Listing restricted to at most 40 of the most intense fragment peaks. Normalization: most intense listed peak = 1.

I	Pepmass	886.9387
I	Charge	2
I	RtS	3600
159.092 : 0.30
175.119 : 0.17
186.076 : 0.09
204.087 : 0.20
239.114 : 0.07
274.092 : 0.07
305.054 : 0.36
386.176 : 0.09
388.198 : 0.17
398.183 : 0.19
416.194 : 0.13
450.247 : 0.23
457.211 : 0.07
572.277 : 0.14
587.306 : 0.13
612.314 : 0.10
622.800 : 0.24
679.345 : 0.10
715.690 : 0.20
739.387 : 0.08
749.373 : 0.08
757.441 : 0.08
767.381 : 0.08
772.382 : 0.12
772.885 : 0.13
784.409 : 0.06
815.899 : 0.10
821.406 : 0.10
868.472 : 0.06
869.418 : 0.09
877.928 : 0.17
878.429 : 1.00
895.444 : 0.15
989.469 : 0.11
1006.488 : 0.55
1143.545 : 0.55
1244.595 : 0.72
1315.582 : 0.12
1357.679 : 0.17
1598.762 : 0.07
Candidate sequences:
1) AASWLTHQGSFHGAFR	0.99
Mods: none | Molecular formula: C81H113N25O21 | Cleavages seen: 11 of 15 | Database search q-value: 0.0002 | Neutral mass: 1771.863 Da | Residues the ladder does not order: S10-F11, G13-F15
What each peak is: 175.119 -> y1; 450.247 -> y4; 587.306 -> y5; 821.406 -> y7; 878.429 -> y8; 1006.488 -> y9; 1143.545 -> y10; 572.277 -> y10^2; 1244.595 -> y11; 622.800 -> y11^2; 1357.679 -> y12; 679.345 -> y12^2; 772.382 -> y13^2; 815.899 -> y14^2; 416.194 -> b4; 767.381 -> b7; 895.444 -> b8; 1598.762 -> b15; 989.469 -> y9-17; 398.183 -> b4-18; 612.314 -> b6-18; 749.373 -> b7-18; 388.198 -> a4; 739.387 -> a7; 877.928 -> precursor-18^2; 239.114 -> int. TH; 159.092 -> immonium W; 772.885 -> y13^2 M+1

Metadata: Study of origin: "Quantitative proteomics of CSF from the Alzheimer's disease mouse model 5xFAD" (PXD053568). The sample was obtained from Mus musculus. Sample details: material: cerebrospinal fluid. The protein sample was treated with trypsin for digestion. Spectra were acquired by HCD fragmentation; the instrument was Q Exactive HF.